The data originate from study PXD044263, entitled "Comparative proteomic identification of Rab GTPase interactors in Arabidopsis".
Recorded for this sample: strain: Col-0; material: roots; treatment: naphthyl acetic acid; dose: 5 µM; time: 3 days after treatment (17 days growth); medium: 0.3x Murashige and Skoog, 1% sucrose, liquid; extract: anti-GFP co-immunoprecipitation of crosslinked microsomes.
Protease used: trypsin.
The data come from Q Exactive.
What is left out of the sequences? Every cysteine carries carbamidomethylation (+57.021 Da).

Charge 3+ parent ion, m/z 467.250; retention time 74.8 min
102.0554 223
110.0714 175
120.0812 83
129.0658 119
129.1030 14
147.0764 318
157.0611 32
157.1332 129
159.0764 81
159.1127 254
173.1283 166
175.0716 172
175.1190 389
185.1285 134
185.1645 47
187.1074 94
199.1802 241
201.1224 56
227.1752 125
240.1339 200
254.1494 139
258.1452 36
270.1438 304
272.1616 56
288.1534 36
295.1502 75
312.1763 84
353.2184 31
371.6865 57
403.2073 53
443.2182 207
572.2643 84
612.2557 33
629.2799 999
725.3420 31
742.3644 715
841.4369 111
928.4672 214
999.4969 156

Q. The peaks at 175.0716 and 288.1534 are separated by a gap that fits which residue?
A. Delta = 113.0818; match: leucine or isoleucine (L/I) (residue mass 113.0841).

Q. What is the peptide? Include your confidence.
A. SSLLASVLGEMHR - 99%

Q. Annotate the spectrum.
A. {"y5": 629.2799, "y6": 742.3644, "y1": 175.1190, "a2": 147.0764, "b3-H2O": 270.1438, "internal SV-CO": 159.1127, "internal LL-CO": 199.1802, "imm(E)": 102.0554, "y8": 928.4672, "y3": 443.2182, "internal ASV-H2O": 240.1339, "imm(H)": 110.0714, "b2": 175.0716, "internal SL-CO": 173.1283, "y9": 999.4969, "internal LAS-H2O": 254.1494, "internal LA": 185.1285, "internal LA-CO": 157.1332, "internal LL": 227.1752, "y7": 841.4369, "internal SV": 187.1074, "y2": 312.1763, "y4": 572.2643, "internal AS": 159.0764, "y2-NH3": 295.1502, "y6 2+": 371.6865, "internal SL": 201.1224, "internal LAS": 272.1616, "internal ASV": 258.1452, "b3": 288.1534, "y5-NH3": 612.2557, "b2-H2O": 157.0611, "y6-NH3": 725.3420}

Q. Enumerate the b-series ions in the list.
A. b2 and b3.

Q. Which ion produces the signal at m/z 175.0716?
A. m/z: 175.0716 | Ion: b2 | Description: the first 2 residues (SS), charge 1+

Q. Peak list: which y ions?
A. y1, y2, y3, y4, y5, y6, y7, y8 and y9.

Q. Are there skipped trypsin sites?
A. The peptide contains none.